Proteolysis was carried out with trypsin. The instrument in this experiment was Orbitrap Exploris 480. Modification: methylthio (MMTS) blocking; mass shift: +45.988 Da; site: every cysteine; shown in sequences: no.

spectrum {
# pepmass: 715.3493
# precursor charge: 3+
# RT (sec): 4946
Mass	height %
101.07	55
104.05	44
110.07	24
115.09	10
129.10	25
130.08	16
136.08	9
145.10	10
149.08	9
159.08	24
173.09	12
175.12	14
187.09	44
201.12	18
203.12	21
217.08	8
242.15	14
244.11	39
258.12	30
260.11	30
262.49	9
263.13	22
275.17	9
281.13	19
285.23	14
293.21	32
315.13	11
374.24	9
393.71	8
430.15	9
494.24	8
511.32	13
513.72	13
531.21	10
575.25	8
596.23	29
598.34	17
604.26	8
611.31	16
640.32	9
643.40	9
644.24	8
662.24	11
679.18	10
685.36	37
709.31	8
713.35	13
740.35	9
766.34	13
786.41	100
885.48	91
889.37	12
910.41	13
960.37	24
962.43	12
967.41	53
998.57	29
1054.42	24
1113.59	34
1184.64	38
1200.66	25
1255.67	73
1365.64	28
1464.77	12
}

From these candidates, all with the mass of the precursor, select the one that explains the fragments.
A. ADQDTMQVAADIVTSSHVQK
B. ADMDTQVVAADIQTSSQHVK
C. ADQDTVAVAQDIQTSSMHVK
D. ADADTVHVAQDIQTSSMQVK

Selected: A, ADQDTMQVAADIVTSSHVQK. Matched b and y ions: 16 for A, 5 for B, 3 for C and 2 for D.

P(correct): 99%
Annotated peaks: Q immonium 101.07, M immonium 104.05, H immonium 110.07, internal VT 201.12, internal DT 217.08, internal VAA 242.15, internal MQ 260.11, y2 275.17, b3 315.13, y3 374.24, y7(2+) 393.71, b4 430.15, b5 531.21, y5 598.34, b6-H2O 644.24, b6 662.24, y6 685.36, y7 786.41, y8 885.48, b8 889.37, y9 998.57, y10 1113.59, y11 1184.64, y12 1255.67, y14-H2O 1464.77